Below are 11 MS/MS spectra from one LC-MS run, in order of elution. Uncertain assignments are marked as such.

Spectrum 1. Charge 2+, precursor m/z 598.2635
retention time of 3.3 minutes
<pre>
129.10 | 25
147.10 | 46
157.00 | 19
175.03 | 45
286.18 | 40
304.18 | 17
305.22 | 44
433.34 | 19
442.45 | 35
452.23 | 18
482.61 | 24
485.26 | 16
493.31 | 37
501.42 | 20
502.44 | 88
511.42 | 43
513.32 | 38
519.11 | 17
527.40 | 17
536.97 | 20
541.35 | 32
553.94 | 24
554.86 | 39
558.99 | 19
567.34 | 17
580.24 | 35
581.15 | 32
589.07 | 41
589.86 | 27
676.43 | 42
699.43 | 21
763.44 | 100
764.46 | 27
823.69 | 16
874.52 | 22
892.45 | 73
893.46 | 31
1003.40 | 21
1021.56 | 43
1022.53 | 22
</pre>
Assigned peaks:
y1-H2O 129.10
a2 or y1 147.10
b2-H2O 157.00
b2 175.03
b3-H2O 286.18
b3 304.18
y3 305.22
b4 433.34
y4 442.45
y9^2 511.42
y5 513.32
y10^2 554.86
prec-H2O^2 589.07
y6 676.43
y7 763.44
y7 isotope 764.46
y8 892.45
y8 isotope 893.46
y9-H2O 1003.40
y9 1021.56
y9 isotope 1022.53
Possible identities:
1. SSQ(deam)ESYAHGTK (0.99)
Mods: deamidation on Q3
Chemical formula: C49H74N14O21
Monoisotopic mass: 1194.5153 Da
Precursor neutral mass: 1194.512 Da

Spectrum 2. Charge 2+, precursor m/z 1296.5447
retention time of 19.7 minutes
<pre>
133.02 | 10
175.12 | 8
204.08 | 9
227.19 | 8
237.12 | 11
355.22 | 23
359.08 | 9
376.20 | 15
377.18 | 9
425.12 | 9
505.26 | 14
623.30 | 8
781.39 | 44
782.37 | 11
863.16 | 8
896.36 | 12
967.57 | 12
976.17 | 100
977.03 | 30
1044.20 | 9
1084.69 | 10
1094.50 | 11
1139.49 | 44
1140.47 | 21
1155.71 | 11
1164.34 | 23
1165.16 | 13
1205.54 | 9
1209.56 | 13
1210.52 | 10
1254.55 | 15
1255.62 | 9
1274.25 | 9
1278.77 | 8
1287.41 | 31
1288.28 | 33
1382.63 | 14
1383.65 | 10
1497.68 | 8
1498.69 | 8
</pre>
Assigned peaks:
y1 175.12
a2 237.12
y3 376.20
b3 425.12
y4 505.26
b5-H2O 623.30
y6 781.39
y6 isotope 782.37
y14^2 863.16
y7 896.36
y16^2 976.17
b17^2 1044.20
b9 1094.50
y9 1139.49
y9 isotope 1140.47
y19^2 1164.34
b10 1209.56
b10 isotope 1210.52
y10 1254.55
y10 isotope 1255.62
prec-H2O^2 1287.41
y11 1382.63
y11 isotope 1383.65
y12 1497.68
y12 isotope 1498.69
Possible identities:
1. TYC(cam)SEPEKVDKDNEDFQ(deam)ESNR isolated at M+1 (0.85)
Mods: carbamidomethylation on C3 and deamidation on Q17
Chemical formula: C106H159N29O45S
Monoisotopic mass: 2590.0766 Da
Precursor neutral mass: 2591.075 Da (M+1 peak)

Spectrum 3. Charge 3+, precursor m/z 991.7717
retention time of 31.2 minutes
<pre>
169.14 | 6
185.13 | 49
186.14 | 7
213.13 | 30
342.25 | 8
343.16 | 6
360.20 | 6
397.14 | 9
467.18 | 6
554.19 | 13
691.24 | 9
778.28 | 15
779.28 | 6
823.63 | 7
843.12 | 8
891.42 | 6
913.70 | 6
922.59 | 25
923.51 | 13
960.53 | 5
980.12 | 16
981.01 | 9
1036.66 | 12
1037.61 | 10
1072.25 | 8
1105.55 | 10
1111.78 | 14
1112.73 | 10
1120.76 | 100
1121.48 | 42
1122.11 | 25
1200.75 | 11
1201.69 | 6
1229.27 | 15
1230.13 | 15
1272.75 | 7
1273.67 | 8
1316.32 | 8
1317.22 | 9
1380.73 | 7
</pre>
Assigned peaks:
a2 185.13
b2 213.13
b3 342.25
y3 467.18
y4 554.19
y5 691.24
y6 778.28
y6 isotope 779.28
y7 891.42
y15^2 922.59
y16^2 980.12
y17^2 1036.66
y18^2 1072.25
y9 1105.55
y19^2 1120.76
y20^2 1200.75
y21^2 1229.27
y22^2 1272.75
y23^2 1316.32
y24^2 1380.73
Possible identities:
1. LVESSGC(cam)PALDC(cam)PESHQITLSHSC(cam)C(cam)K isolated at M+1 (0.90)
Mods: carbamidomethylation on C7, carbamidomethylation on C12, carbamidomethylation on C24 and carbamidomethylation on C25
Chemical formula: C120H194N36O44S4
Monoisotopic mass: 2971.2932 Da
Precursor neutral mass: 2972.293 Da (M+1 peak)

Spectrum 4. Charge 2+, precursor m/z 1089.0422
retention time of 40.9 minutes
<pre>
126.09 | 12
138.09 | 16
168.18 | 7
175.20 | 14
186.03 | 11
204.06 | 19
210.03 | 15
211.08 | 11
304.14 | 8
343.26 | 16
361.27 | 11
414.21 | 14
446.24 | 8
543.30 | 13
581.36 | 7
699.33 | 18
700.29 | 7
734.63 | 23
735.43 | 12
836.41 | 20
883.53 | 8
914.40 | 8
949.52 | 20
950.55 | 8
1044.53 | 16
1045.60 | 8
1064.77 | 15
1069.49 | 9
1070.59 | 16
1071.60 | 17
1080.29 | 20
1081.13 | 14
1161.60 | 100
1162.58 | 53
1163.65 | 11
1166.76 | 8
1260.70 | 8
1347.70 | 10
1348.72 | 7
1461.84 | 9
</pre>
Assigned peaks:
y1 175.20
y3 343.26
b4 361.27
y4 414.21
a5 446.24
y5 543.30
y11^2 581.36
b7-NH3 or y7 699.33
y8 836.41
y9 949.52
y9 isotope 950.55
prec-H2O^2 1080.29
y11 1161.60
y11 isotope 1162.58
y12 1260.70
y13 1347.70
y13 isotope 1348.72
y14 1461.84
Possible identities:
1. LGCSLNQNSVPDIHGVEAPAR (0.99)
Mods: none
Chemical formula: C91H149N29O31S
Monoisotopic mass: 2176.0695 Da
Precursor neutral mass: 2176.070 Da

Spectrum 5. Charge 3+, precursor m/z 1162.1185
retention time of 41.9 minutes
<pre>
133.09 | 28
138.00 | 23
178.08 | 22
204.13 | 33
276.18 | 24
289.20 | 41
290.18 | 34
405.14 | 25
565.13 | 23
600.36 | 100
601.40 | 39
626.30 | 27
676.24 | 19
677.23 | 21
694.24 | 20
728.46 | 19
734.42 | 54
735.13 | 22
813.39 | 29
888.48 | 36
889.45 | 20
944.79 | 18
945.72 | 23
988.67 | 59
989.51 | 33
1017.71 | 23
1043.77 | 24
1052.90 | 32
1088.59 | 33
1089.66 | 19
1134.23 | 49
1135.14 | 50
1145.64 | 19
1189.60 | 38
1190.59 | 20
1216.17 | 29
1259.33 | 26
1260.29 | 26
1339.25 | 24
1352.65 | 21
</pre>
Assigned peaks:
a1 133.09
y2 276.18
b4 565.13
y5 600.36
y5 isotope 601.40
b5-H2O 676.24
b5-NH3 or y11^2 677.23
b5 694.24
y6 728.46
y12^2 734.42
y7 888.48
y7 isotope 889.45
y15^2 944.79
y16^2 988.67
y8 1017.71
y17^2 1052.90
y9 1088.59
y9 isotope 1089.66
y18^2 1134.23
y10 1189.60
y10 isotope 1190.59
y19^2 1216.17
y20^2 1259.33
y11 1352.65
Possible identities:
1. C(cam)Q(deam)C(cam)DELC(cam)SYYQ(deam)SC(cam)C(cam)TDYTAEC(cam)KPQVTR (0.70)
2. C(cam)QC(cam)DELC(cam)SYYQ(deam)SC(cam)C(cam)TDYTAEC(cam)KPQVTR isolated at M+1 (0.20)
Precursor neutral mass: 3483.334 Da

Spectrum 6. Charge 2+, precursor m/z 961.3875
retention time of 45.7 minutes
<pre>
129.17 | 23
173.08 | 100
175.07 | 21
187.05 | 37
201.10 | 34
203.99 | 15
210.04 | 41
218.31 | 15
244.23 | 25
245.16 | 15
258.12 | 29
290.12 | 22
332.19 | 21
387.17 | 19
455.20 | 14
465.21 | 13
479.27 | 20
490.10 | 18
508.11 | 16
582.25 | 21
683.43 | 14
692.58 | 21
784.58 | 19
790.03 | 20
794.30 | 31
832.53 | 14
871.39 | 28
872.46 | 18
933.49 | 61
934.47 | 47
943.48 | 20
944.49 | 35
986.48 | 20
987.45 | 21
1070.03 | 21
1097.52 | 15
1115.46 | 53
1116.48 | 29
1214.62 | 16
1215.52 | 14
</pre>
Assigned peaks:
y1-H2O 129.17
a2 173.08
b2 201.10
y2 218.31
b3 258.12
y3 332.19
b4 387.17
y4 479.27
b5 490.10
y5 582.25
y6 683.43
y8 871.39
y8 isotope 872.46
y9 986.48
y10-H2O 1097.52
y10 1115.46
y10 isotope 1116.48
y11 1214.62
y11 isotope 1215.52
Possible identities:
1. SLGECCDVEDSTTCFNAK (0.99)
Mods: none
Chemical formula: C76H120N20O32S3
Monoisotopic mass: 1920.7540 Da
Precursor neutral mass: 1920.760 Da

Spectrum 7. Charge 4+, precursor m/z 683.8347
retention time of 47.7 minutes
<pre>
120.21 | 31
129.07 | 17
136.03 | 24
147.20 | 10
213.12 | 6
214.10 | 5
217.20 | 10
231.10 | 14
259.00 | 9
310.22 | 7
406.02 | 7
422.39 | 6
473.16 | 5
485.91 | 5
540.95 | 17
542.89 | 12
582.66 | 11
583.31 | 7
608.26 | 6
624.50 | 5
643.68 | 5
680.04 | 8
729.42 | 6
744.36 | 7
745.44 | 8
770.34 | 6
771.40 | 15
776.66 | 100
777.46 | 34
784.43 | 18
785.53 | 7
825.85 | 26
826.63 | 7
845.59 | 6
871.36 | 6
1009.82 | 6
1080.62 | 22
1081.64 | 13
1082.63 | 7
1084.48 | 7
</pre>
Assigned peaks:
Imm-F 120.21
y1-H2O 129.07
Imm-Y 136.03
y1 147.20
y2 310.22
y3 473.16
y9^2 540.95
y11^2 680.04
y12^2 729.42
b6 or b13^2 745.44
y20^3 776.66
y6 784.43
y6 isotope 785.53
y21^3 825.85
y9 1080.62
y9 isotope 1081.64
Possible identities:
1. C(cam)PFPSRPDNGFVN(deam)YPAKPTLYYK (0.45)
2. C(cam)PFPSRPDN(deam)GFVNYPAKPTLYYK (0.30)
The doubt is over which residue is modified.
Precursor neutral mass: 2731.310 Da

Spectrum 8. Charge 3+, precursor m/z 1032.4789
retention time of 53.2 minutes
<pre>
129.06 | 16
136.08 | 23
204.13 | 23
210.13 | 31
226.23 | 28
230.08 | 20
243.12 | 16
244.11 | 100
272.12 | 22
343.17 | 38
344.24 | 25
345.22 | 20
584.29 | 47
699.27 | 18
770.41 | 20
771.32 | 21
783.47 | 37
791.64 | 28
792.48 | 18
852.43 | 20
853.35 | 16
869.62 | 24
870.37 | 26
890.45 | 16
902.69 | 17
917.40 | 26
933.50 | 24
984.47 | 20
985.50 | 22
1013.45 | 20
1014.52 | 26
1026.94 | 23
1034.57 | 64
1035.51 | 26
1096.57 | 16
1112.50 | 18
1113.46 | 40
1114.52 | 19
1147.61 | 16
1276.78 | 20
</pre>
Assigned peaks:
Imm-Y 136.08
y2 272.12
y3 343.17
b5 584.29
y7 783.47
y8-H2O 852.43
y8 870.37
y9 985.50
y17^2 1013.45
y10-NH3 1096.57
y10 1113.46
y10 isotope 1114.52
b20-H2O^2 1147.61
Possible identities:
1. FHLGEPEASTQFMTQNYQDSPTLQ(deam)APR isolated at M+1 (0.90)
Mods: deamidation on Q24
Chemical formula: C135H200N36O46S
Monoisotopic mass: 3093.4138 Da
Precursor neutral mass: 3094.415 Da (M+1 peak)

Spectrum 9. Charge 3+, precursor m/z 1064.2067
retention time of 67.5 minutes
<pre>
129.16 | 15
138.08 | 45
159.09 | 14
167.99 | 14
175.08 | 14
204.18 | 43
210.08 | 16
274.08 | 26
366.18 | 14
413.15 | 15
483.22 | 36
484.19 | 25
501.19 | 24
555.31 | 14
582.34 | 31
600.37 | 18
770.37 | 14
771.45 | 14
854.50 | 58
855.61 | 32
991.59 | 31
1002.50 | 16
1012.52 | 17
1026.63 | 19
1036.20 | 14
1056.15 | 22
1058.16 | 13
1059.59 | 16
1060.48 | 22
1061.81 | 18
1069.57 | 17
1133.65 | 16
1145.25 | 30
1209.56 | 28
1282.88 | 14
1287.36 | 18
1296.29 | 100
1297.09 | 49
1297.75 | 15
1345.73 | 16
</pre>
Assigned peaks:
b2 159.09
y1 175.08
b6-H2O 483.22
b6 501.19
b7-H2O 582.34
b7 600.37
y7 854.50
y7 isotope 855.61
y8 991.59
y17^2 1012.52
prec-H2O^3 1058.16
y19^2 1133.65
y22-H2O^2 1287.36
y22^2 1296.29
y23^2 1345.73
Possible identities:
1. GTEAAAVPEVELSDQ(deam)PENTFLHPIIQIDR (0.45)
2. GTEAAAVPEVELSDQPEN(deam)TFLHPIIQIDR (0.35)
The doubt is over which residue is modified.
Precursor neutral mass: 3189.598 Da

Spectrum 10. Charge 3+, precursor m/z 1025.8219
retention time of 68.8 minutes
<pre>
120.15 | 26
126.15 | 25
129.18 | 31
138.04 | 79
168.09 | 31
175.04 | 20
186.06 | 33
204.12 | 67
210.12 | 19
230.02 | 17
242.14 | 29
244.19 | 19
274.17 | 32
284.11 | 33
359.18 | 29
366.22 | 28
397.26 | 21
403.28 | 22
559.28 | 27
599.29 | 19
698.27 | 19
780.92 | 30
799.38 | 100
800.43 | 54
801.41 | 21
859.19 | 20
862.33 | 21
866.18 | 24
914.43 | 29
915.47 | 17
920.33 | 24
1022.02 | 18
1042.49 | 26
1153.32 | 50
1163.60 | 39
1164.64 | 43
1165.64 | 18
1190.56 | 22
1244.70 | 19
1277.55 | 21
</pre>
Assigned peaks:
Imm-F 120.15
y1 175.04
b3^2 186.06
b2 242.14
y3 403.28
b5 559.28
y5 599.29
y7 799.38
y7 isotope 800.43
y8 914.43
y8 isotope 915.47
y9 1042.49
Possible identities:
1. LQETSNWLLSQQQADGSFQDPCPVLDR (0.90)
Mods: none
Chemical formula: C132H203N37O46S
Monoisotopic mass: 3074.4404 Da
Precursor neutral mass: 3074.444 Da

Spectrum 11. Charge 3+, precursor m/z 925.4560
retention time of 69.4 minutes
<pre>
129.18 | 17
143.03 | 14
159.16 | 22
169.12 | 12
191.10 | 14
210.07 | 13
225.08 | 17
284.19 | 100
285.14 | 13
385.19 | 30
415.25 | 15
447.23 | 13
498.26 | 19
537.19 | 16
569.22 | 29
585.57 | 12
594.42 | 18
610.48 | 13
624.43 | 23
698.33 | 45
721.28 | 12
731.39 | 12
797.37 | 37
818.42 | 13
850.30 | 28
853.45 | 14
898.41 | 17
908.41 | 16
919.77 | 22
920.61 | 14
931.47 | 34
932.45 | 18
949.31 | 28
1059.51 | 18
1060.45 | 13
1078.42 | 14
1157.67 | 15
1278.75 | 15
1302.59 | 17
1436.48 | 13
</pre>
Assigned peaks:
y1-H2O 129.18
Imm-W 159.16
a2 191.10
y4 447.23
y5 594.42
y6 731.39
b8 818.42
prec-H2O^3 919.77
b9 931.47
b9 isotope 932.45
b17-H2O^2 or b17-NH3^2 949.31
y9 1059.51
y9 isotope 1060.45
y19^2 1157.67
y22^2 1278.75
y11 1302.59
Possible identities:
1. SMGGKEDLIWELLNQ(deam)AQEHFGKDK (0.40)
2. SMGGKEDLIWELLNQAQ(deam)EHFGKDK (0.30)
3. SMGGKEDLIWELLN(deam)QAQEHFGKDK (0.20)
The doubt is over which residue is modified.
Precursor neutral mass: 2773.346 Da

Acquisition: Sample species: Homo sapiens. The sample: material: cerebrospinal fluid. The sample was digested using trypsin. The instrument in this experiment was Orbitrap Fusion Lumos; ions were fragmented by HCD. Low-resolution MS/MS; allow 0.5 m/z on fragment masses.